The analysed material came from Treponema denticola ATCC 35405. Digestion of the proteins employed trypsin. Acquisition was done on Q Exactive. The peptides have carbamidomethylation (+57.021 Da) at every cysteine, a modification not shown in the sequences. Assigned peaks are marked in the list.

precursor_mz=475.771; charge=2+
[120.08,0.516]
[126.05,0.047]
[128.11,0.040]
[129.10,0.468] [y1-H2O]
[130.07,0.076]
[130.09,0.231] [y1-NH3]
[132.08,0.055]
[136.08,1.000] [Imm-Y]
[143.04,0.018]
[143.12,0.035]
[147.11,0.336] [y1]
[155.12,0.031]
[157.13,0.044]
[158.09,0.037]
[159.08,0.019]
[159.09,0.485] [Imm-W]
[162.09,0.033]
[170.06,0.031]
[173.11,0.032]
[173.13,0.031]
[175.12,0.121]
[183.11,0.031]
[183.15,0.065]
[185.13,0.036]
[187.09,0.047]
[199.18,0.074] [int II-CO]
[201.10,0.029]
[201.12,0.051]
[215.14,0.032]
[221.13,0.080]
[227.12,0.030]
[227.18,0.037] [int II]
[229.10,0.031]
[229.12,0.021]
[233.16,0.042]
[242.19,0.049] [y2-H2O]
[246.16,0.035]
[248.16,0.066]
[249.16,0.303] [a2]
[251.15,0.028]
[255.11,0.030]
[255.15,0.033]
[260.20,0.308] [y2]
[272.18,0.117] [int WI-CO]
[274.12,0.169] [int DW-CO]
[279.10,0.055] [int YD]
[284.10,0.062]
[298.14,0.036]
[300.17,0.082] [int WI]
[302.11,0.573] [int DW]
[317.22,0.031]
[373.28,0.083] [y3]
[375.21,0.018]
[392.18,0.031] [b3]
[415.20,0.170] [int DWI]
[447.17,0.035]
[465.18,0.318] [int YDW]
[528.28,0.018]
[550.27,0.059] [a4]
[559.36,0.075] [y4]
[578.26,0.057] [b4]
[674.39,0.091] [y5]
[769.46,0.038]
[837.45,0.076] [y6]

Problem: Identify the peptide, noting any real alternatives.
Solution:
1. LYDWIIK: 0.98